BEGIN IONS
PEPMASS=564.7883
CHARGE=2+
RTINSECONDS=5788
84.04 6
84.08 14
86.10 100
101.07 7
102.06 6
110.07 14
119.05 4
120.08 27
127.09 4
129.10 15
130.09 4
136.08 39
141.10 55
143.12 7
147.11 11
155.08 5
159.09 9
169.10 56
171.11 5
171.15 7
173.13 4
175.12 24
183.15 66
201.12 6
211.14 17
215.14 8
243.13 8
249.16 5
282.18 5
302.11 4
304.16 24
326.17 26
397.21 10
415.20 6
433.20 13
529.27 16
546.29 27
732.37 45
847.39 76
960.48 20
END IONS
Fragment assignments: 175.12 -> y1 +R | 304.16 -> y2 +E | 433.20 -> y3 +E | 546.29 -> y4 +L | 732.37 -> y5 +W | 847.39 -> y6 +D | 960.48 -> y7 +I | 529.27 -> y8++ +P | 169.10 -> b2 +AP | 282.18 -> b3 +I | 397.21 -> b4 +D | 415.20 -> y3-H2O | 141.10 -> a2 | 183.15 -> internal-PI-CO | 211.14 -> internal-PI | 215.14 -> internal-LE-CO | 243.13 -> internal-LE | 302.11 -> internal-DW | 326.17 -> internal-PID | 84.04 -> immonium E-H2O | 86.10 -> immonium L/I | 102.06 -> immonium E | 159.09 -> immonium W
ID: APIDWLEER
ID confidence: almost certain, 99%
Modifications: none; Molecular formula: C51H77N13O16; Precursor mass error: +0.8 ppm; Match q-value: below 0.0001; Precursor neutral mass: 1127.562 Da; Residues whose order the peaks leave open: none

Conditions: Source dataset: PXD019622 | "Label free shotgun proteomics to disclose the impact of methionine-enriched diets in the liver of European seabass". Taxonomy: Dicentrarchus labrax. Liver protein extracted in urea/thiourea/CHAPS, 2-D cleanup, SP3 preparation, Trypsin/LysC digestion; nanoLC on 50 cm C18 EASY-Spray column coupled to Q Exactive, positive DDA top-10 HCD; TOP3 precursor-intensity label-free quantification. Experimental condition: material: liver; time: 85 days of feeding. Proteins were cut into peptides with trypsin. Instrument: Q Exactive.